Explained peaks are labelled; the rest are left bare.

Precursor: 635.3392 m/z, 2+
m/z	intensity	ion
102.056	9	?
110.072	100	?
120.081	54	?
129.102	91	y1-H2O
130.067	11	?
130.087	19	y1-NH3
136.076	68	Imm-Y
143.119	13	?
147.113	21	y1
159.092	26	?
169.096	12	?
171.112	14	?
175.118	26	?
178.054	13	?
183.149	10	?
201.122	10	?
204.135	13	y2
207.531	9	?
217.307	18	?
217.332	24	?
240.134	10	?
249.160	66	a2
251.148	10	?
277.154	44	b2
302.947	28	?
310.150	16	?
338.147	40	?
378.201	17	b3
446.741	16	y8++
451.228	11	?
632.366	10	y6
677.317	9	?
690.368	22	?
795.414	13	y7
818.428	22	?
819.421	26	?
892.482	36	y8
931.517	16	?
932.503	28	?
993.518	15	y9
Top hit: YLTPYDSLLGK
ID confidence: very strong
Modifications: none
Monoisotopic mass: 1268.6653 Da
Mass error: -1.1 ppm
Share of listed intensity explained: 42%
Bonds covered: 6 of 10
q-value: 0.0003
Protein match: Trinucleotide repeat-containing gene 18 protein (TNRC18, O15417)
Position in protein: 1665-1675
Precursor neutral mass: 1268.664 Da

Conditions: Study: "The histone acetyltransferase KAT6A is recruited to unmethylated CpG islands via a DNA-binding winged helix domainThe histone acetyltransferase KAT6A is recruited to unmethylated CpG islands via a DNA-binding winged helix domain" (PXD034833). Organism of origin: Homo sapiens. The protein sample was treated with trypsin for digestion. For these measurements the instrument was Q Exactive HF and fragmentation was done by HCD.